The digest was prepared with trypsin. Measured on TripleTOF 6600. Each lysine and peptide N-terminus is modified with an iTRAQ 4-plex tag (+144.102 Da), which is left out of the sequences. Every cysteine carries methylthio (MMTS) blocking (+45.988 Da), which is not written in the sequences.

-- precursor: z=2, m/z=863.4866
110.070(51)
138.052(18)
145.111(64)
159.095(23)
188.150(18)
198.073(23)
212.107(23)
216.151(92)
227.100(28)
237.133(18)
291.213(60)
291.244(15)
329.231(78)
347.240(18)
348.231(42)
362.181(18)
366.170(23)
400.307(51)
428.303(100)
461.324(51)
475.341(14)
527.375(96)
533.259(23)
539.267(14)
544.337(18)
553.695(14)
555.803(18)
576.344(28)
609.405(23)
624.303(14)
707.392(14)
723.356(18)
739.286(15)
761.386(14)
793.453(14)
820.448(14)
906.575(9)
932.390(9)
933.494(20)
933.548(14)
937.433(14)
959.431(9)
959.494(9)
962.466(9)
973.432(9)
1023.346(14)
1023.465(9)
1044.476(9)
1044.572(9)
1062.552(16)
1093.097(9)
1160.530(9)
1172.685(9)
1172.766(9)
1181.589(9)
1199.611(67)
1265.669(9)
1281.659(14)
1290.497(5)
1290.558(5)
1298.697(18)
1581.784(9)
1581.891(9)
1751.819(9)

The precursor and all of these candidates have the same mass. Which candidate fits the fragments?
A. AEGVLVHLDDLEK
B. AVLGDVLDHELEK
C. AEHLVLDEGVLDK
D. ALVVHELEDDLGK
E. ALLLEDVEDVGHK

The peptide is ALVVHELEDDLGK (D). Totals of matched b and y ions: 1 for A, 2 for B, 1 for C, 12 for D and 3 for E.

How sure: near certain
Peak annotations: 428.30 (b3+), 527.38 (b4+), 329.23 (b2+), 1199.61 (y9+), 145.11 (tag ion), 291.21 (y1+), 110.07 (H immonium), 461.32 (y3+), 400.31 (a3+), 348.23 (y2+), 576.34 (y4+), 933.49 (y7+), 188.15 (a1+), 237.13 (internal VH), 1062.55 (y8+), 793.45 (b6+), 1281.66 (y10-NH3+), 1265.67 (b10+), 1181.59 (y9-H2O+)